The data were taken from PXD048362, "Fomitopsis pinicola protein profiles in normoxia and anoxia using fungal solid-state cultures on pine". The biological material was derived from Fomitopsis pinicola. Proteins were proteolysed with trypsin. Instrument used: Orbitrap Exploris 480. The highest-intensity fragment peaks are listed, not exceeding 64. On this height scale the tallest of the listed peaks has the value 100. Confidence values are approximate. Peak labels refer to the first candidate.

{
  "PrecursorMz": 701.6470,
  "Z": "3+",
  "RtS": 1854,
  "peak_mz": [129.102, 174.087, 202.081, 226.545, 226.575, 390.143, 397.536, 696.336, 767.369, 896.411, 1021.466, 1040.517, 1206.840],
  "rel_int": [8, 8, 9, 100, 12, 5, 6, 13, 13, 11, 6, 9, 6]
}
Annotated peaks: y(6) at 696.34, y(7) at 767.37, y(8) at 896.41, b(2) at 202.08, a(2) at 174.09
Proposed peptides:
1. NSSEKSEPYGQEASDFATR - toss-up